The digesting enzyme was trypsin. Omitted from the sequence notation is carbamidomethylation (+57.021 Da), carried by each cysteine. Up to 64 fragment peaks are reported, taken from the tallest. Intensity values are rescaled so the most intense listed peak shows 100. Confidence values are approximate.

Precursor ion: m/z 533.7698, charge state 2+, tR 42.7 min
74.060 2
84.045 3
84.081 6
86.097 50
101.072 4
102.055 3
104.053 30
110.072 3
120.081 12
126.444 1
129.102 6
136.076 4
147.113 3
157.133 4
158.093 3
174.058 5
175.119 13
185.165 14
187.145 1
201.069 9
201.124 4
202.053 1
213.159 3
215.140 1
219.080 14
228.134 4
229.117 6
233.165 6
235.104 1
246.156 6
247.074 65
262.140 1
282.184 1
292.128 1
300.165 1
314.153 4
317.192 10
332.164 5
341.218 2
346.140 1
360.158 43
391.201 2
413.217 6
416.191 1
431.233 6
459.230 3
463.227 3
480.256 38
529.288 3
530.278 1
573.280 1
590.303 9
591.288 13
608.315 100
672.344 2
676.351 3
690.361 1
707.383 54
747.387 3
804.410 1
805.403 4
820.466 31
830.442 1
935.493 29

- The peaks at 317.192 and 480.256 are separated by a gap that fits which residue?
  The interval measures 163.064 and matches tyrosine (Y), residue mass 163.063.

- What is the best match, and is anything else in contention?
  MDLVQYAAR
Conf.: very strong

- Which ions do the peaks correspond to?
  Imm-Q-NH3 (84.045), Imm-L/I (86.097), Imm-Q (101.072), Imm-M (104.053), Imm-Y (136.076), y1-NH3 (158.093), y1 (175.119), internal-LV-CO (185.165), internal-DL-CO (201.124), internal-LV (213.159), a2 (219.080), internal-VQ (228.134), internal-DL (229.117), y2 (246.156), b2 (247.074), internal-QY (292.128), y3-NH3 (300.165), y3 (317.192), a3 (332.164), internal-LVQ (341.218), b3 (360.158), a4 (431.233), b4 (459.230), y4-NH3 (463.227), y4 (480.256), y5-NH3 (591.288), y5 (608.315), y6-NH3 (690.361), y6 (707.383), y7 (820.466), y8 (935.493)

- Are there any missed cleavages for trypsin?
  Count: 0.

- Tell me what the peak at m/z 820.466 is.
  m/z 820.466 is identified as y7, representing the last 7 residues (LVQYAAR), charge 1+.

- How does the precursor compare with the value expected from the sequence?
  Taking 533.7711 as the calculated m/z, the error equals -2.5 ppm.